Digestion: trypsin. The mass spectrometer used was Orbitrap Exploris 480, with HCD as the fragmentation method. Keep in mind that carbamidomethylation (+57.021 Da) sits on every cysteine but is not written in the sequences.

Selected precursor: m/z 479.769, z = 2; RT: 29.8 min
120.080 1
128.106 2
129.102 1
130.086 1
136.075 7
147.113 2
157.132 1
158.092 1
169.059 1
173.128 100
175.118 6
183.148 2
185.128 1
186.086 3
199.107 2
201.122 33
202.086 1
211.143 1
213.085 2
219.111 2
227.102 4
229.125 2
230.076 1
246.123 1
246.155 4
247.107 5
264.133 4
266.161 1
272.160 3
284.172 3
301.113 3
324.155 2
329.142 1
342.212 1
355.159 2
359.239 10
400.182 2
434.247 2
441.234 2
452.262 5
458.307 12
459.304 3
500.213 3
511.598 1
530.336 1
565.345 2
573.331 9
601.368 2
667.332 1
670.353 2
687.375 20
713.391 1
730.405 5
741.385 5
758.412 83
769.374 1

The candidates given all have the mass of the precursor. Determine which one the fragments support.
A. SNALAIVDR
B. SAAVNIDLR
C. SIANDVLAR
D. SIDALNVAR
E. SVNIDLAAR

C
A count of matched b and y ions gives 3 for A, 1 for B, 9 for C, 5 for D and 3 for E.

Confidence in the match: 0.99
Fragment assignments:
ion	m/z
y1+	175.12
y2+	246.16
y3+	359.24
y4+	458.31
y5+	573.33
y6+	687.38
y7+	758.41
b2+	201.12
b3+	272.16
y1-NH3+	158.09
y3-NH3+	342.21
y6-NH3+	670.35
y7-NH3+	741.39
a2+	173.13
IA-CO internal	157.13
IA internal	185.13
AN internal	186.09
ND internal	230.08
AND internal	301.11
NDV internal	329.14
ANDV internal	400.18